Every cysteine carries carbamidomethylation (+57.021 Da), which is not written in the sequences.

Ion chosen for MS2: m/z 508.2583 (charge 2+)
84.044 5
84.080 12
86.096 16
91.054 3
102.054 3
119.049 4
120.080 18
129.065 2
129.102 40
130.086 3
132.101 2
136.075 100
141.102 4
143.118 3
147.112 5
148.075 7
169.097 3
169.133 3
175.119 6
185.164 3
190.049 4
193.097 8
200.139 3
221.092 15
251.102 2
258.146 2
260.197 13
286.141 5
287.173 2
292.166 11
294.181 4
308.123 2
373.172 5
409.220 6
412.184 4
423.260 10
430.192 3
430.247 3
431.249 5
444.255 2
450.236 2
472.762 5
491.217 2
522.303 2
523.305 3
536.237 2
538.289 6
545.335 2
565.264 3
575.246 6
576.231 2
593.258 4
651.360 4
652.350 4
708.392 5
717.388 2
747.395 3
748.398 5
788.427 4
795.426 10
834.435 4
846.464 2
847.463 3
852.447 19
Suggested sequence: YGSGLDYKL
Posterior probability: 0.99
Other contenders: none
Calculated monoisotopic mass: 1014.5022 Da | Error: -0.2 ppm | Share of listed intensity explained: 57% | Bonds covered: 7 of 8 | Protein match: Lycopene beta-cyclase (KIW84_043374, A0A9D4XF07) | Residues: 583-591 | Taxon: Pisum sativum | Measured neutral mass: 1014.502 Da | Order taken from the database: G4-L5
Fragment ions:
84.044 5 ?
84.080 12 imm K-NH3
86.096 16 imm L/I
91.054 3 ?
102.054 3 ?
119.049 4 ?
120.080 18 ?
129.065 2 ?
129.102 40 ?
130.086 3 ?
132.101 2 y1
136.075 100 imm Y
141.102 4 ?
143.118 3 ?
147.112 5 ?
148.075 7 ?
169.097 3 ?
169.133 3 ?
175.119 6 ?
185.164 3 ?
190.049 4 ?
193.097 8 a2
200.139 3 ?
221.092 15 b2
251.102 2 ?
258.146 2 internal SGL
260.197 13 y2
286.141 5 internal GLD
287.173 2 ?
292.166 11 internal YK
294.181 4 ?
308.123 2 b3
373.172 5 internal SGLD
409.220 6 ?
412.184 4 ?
423.260 10 y3
430.192 3 ?
430.247 3 ?
431.249 5 ?
444.255 2 ?
450.236 2 ?
472.762 5 ?
491.217 2 ?
522.303 2 ?
523.305 3 ?
536.237 2 ?
538.289 6 y4
545.335 2 ?
565.264 3 a6
575.246 6 b6-H2O
576.231 2 ?
593.258 4 b6
651.360 4 ?
652.350 4 ?
708.392 5 y6
717.388 2 ?
747.395 3 ?
748.398 5 ?
788.427 4 ?
795.426 10 y7
834.435 4 y8-H2O
846.464 2 ?
847.463 3 ?
852.447 19 y8

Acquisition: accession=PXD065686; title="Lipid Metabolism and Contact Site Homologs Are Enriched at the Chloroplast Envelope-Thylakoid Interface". The origin of the sample is Lathyrus oleraceus. Sample details: material: chloroplast membrane fraction; extract: sucrose gradient membrane fraction, in-gel tryptic digest. Proteolytic enzyme: trypsin. MS instrument: Orbitrap Eclipse.